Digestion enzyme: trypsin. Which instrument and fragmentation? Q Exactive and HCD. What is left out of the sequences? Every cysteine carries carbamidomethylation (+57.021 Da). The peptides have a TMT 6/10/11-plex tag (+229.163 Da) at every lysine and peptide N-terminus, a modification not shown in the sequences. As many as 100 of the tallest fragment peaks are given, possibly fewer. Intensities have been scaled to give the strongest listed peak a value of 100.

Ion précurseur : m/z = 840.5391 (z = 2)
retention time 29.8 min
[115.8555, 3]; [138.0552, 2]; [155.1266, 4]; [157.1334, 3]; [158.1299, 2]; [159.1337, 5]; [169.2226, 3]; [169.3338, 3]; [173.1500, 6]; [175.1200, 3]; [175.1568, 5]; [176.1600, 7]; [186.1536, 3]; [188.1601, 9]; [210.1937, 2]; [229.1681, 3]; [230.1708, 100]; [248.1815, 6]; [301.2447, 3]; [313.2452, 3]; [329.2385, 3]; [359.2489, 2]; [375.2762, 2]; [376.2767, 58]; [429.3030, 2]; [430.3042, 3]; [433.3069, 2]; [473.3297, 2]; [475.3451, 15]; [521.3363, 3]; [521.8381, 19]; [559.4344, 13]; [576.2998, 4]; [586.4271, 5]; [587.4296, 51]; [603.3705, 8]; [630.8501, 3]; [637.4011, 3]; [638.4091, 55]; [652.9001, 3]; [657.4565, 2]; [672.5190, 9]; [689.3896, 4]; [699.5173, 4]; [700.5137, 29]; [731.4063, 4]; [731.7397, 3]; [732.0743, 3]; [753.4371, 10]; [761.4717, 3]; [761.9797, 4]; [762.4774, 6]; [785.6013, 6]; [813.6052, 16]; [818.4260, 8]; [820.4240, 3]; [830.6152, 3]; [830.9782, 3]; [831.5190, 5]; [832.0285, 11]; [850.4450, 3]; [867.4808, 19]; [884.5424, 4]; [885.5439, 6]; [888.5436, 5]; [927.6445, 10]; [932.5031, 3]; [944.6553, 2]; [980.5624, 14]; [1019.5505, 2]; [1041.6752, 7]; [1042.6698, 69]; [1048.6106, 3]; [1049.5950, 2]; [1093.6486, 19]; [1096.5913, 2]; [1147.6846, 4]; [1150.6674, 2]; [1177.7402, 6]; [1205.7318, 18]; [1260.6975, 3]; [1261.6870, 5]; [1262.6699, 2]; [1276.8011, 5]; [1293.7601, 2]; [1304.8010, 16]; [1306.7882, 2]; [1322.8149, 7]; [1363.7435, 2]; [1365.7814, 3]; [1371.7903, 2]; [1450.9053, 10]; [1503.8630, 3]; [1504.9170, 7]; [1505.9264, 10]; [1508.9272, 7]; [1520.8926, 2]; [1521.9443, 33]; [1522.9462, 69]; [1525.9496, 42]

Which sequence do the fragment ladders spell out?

The uncharged mass of the precursor at m/z 840.5391 (2+) is 1679.064 Da.

With water plus a proton (19.018) as the starting point, the y ladder from the C-terminus reads:
y1 376.2767: +357.2589 = K(+229.16)
y2 475.3451: +99.0684 = V
y3 638.4091: +163.0640 = Y
y4 753.4371: +115.0280 = D
y5 867.4808: +114.0437 = N
y6 980.5624: +113.0816 = L/I
y7 1093.6486: +113.0862 = L/I
Delta (MH+ - last y): 586.42 = K(+229.16) with the terminal +229.16

b series (read from the N-terminus; start 1.007, a proton):
b1 587.4296: +586.4223 = K(+229.16) with the terminal +229.16
b2 700.5137: +113.0841 = L/I
b3 813.6052: +113.0915 = L/I
b4 927.6445: +114.0393 = N
b5 1042.6698: +115.0253 = D
b6 1205.7318: +163.0620 = Y
b7 1304.8010: +99.0692 = V
From the last b ion to the whole peptide (MH+, less water): 357.26 = K(+229.16)

Calculated mass 1679.059 Da; matched peptide KLINDYVK. The masses do not tell L from I, so that choice is not read from the ladders.

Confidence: high
Annotated peaks:
376.2767 y1 +K
475.3451 y2 +V
638.4091 y3 +Y
753.4371 y4 +D
867.4808 y5 +N
980.5624 y6 +I
1093.6486 y7 +L
587.4296 b1 +K
700.5137 b2 +L
813.6052 b3 +I
927.6445 b4 +N
1042.6698 b5 +D
521.8381 b5 2+
1205.7318 b6 +Y
603.3705 b6 2+
1304.8010 b7 +V
652.9001 b7 2+
359.2489 y1-NH3
850.4450 y5-NH3
559.4344 a1
672.5190 a2
785.6013 a3
1177.7402 a6
1276.8011 a7
832.0285 prec-NH3 2+
230.1708 cleaved tag